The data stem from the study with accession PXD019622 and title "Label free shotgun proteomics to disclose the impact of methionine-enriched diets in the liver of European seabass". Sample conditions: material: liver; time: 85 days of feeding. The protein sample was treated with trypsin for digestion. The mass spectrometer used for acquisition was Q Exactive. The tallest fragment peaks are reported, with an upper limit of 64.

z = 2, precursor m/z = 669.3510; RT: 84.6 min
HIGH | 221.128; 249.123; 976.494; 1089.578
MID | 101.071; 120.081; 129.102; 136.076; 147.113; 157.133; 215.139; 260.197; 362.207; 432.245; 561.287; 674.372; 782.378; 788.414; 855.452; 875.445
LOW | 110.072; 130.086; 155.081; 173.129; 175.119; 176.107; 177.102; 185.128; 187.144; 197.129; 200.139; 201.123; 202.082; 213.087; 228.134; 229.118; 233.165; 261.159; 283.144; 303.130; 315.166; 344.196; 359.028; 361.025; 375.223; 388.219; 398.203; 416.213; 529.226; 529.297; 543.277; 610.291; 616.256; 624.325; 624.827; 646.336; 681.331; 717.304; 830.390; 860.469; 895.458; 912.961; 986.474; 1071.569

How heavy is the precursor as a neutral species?
It comes to 1336.687 Da, via (m/z − 1.00728) × 2.

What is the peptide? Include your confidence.
TFLTSNIEGDIK
Confidence: near certain

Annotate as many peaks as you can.
120.081 -> F immonium, 129.102 -> y_1-H2O, 130.086 -> y_1-NH3, 147.113 -> y_1, 187.144 -> LT-CO internal, 197.129 -> LT-H2O internal, 200.139 -> NI-CO internal, 201.123 -> DI-CO internal, 202.082 -> SN internal, 215.139 -> LT internal, 221.128 -> a_2, 228.134 -> NI internal, 229.118 -> DI internal, 233.165 -> FL-CO internal, 249.123 -> b_2, 260.197 -> y_2, 261.159 -> FL internal, 303.130 -> TSN internal, 315.166 -> SNI internal, 344.196 -> b_3-H2O, 362.207 -> b_3, 375.223 -> y_3, 416.213 -> LTSN internal, 432.245 -> y_4, 543.277 -> y_5-H2O, 561.287 -> y_5, 674.372 -> y_6, 788.414 -> y_7, 875.445 -> y_8, 976.494 -> y_9, 1071.569 -> y_10-H2O, 1089.578 -> y_10

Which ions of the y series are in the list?
y1, y2, y3, y4, y5, y6, y7, y8, y9 and y10.

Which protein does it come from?
Glutathione peroxidase (A0A8P4G275), residues 124 to 135.

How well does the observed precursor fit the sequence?
Taking 669.3510 as the calculated m/z, the error equals 0.0 ppm.